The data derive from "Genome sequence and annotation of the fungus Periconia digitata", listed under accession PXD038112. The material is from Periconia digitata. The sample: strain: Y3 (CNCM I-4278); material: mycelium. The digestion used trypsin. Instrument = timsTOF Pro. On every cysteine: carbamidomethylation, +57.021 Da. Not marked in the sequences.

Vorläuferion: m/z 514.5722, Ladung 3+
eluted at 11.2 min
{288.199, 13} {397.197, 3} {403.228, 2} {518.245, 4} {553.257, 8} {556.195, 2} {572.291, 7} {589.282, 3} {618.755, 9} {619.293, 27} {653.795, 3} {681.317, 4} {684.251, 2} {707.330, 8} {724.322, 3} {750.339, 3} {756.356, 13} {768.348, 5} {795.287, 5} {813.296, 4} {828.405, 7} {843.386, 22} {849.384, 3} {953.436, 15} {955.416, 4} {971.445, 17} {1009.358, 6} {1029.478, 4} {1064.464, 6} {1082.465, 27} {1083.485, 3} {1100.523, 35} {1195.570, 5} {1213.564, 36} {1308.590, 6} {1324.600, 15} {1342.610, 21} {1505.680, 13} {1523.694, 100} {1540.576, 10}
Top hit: QAELEQSHTDDLR (confidence 0.99)
Molecular formula: C62H100N20O26
Precursor mass error: -11.0 ppm
Bonds covered: 10 of 12
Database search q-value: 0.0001
Source protein: Uncharacterized protein (PDIGIT_LOCUS4824, A0A9W4XNP3)
Position in protein: 601-613
Protein's organism: Periconia digitata
Neutral mass: 1540.695 Da
Residues the ladder does not order: L4-E5, L12-R13
Assignments:
y10	1213.56
y5	619.29
y9-H2O	1082.47
y7	843.39
y11	1342.61
y8	971.45
y11-H2O	1324.60
y8-H2O	953.44
y6	756.36
y2	288.20
b11-H2O 2+	618.76
b5-H2O	553.26
y12 2+	707.33
b7-H2O	768.35
y10-H2O	1195.57
y4	518.25
b6-H2O	681.32
y9-NH3	1083.49
y3	403.23